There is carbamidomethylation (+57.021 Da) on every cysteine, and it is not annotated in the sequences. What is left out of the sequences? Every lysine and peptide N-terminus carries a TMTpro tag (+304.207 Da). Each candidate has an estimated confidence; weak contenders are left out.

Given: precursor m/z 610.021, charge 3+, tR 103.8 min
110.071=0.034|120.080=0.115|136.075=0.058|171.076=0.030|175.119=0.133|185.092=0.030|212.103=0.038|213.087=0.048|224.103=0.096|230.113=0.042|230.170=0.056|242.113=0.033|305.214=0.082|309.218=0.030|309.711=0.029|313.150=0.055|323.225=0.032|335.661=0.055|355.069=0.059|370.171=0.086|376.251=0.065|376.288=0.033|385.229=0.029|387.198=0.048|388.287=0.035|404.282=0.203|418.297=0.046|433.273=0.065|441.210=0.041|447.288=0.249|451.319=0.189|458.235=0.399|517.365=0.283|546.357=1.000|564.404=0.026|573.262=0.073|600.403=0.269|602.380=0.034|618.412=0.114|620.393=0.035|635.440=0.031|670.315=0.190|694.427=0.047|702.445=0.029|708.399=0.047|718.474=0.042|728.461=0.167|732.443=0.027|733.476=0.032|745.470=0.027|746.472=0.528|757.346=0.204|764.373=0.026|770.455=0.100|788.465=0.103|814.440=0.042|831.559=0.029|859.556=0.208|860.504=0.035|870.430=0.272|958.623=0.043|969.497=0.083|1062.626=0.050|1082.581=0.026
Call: VLTQLVLSPDAPDR [99%]
Modified residues: only the fixed ones | Molecular formula: C75[13C]7H139N19[15N]2O25 | Calculated monoisotopic mass: 1827.0427 Da | Matched intensity: 56% | Backbone bonds with an ion: 12 of 13 | Protein: RNA polymerase II subunit A C-terminal domain phosphatase (Ctdp1, Q7TSG2) | Protein's organism: Mus musculus | Neutral mass: 1827.041 Da | Residues whose order the peaks leave open: P12-D13
Ion assignments: 175.119 = y1 | 387.198 = y3 | 458.235 = y4 | 573.262 = y5 | 670.315 = y6 | 335.661 = y6++ | 757.346 = y7 | 870.430 = y8 | 969.497 = y9 | 1082.581 = y10 | 404.282 = b1 | 517.365 = b2 | 618.412 = b3 | 746.472 = b4 | 859.556 = b5 | 958.623 = b6 | 370.171 = y3-NH3 | 441.210 = y4-NH3 | 600.403 = b3-H2O | 728.461 = b4-H2O | 376.288 = a1 | 718.474 = a4 | 831.559 = a5 | 185.092 = internal-SP | 212.103 = internal-TQ-H2O | 213.087 = internal-PD | 230.113 = internal-TQ | 305.214 = intact tag

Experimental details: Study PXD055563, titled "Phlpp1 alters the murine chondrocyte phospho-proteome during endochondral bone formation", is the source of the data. This one is from Mus musculus. Experimental condition: material: chondrocytes; extract: total protein (unenriched); fraction: 02. Enzyme: trypsin. These spectra were measured on Orbitrap Fusion Lumos.